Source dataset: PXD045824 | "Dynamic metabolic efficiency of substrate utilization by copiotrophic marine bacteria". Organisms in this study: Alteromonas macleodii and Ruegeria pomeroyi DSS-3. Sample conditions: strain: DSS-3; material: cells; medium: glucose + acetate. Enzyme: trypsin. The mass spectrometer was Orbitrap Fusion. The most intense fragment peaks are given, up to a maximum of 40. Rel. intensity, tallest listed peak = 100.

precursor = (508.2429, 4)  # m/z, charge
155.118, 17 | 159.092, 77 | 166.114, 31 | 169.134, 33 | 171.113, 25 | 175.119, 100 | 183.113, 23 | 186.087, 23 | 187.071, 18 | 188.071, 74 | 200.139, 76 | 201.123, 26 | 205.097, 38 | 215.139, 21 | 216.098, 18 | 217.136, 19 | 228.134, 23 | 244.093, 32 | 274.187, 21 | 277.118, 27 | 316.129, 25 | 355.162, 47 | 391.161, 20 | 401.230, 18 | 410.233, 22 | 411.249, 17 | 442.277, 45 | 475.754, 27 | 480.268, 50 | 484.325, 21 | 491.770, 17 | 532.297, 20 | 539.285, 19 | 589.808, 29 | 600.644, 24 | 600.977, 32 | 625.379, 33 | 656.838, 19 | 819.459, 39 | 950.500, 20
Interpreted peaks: [(175.12, "y1"), (216.10, "a2"), (244.09, "b2"), (274.19, "y2"), (391.16, "b3"), (401.23, "y7-H2O++"), (410.23, "y7++"), (411.25, "y3"), (475.75, "y8++"), (532.30, "y9++"), (589.81, "y10++"), (625.38, "y5"), (819.46, "y7"), (950.50, "y8")]
Interpretation: NEFAGEGFDLMGHTLHVR, strong; alternatively NEFAGDGFELMGHTLHVR, very weak
Mods: none
Chemical formula: C89H132N26O27S
Monoisotopic mass: 2028.9476 Da
Precursor error: -2.5 ppm
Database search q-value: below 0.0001
Taxon: Ruegeria pomeroyi
Observed mass: 2028.942 Da
Residues the ladder does not order: N1-E2, A4-F8, G12-H13, T14-L15